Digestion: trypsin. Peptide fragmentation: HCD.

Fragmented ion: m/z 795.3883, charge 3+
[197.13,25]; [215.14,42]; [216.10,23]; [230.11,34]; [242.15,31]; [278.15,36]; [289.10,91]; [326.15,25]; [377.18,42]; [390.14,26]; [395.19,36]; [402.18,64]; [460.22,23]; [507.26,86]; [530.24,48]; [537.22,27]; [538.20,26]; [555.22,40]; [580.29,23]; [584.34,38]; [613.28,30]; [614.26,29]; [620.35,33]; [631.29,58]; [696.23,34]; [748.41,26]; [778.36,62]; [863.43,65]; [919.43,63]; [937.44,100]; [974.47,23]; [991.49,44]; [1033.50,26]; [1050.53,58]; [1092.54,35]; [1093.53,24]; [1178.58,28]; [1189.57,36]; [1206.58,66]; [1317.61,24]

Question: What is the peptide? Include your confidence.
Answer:
* ELDIHTNNIQNTQDQITQMK	0.99

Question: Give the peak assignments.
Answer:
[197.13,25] unassigned; [215.14,42] a2; [216.10,23] int. TN; [230.11,34] int. TQ; [242.15,31] int. IQ; [278.15,36] y2; [289.10,91] unassigned; [326.15,25] unassigned; [377.18,42] unassigned; [390.14,26] unassigned; [395.19,36] unassigned; [402.18,64] unassigned; [460.22,23] b8-18^2+; [507.26,86] y4; [530.24,48] unassigned; [537.22,27] unassigned; [538.20,26] unassigned; [555.22,40] unassigned; [580.29,23] unassigned; [584.34,38] unassigned; [613.28,30] unassigned; [614.26,29] unassigned; [620.35,33] y5; [631.29,58] unassigned; [696.23,34] unassigned; [748.41,26] y6; [778.36,62] unassigned; [863.43,65] y7; [919.43,63] b8-18; [937.44,100] b8; [974.47,23] y8-17; [991.49,44] y8; [1033.50,26] b9-17; [1050.53,58] b9; [1092.54,35] y9; [1093.53,24] unassigned; [1178.58,28] b10; [1189.57,36] y10-17; [1206.58,66] y10; [1317.61,24] y11-17

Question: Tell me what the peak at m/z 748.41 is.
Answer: At m/z 748.41 the ion is y6, which denotes the last 6 residues (QITQMK), charge 1+.

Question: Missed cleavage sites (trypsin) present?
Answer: No missed sites.

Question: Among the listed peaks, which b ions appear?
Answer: b8, b9 and b10.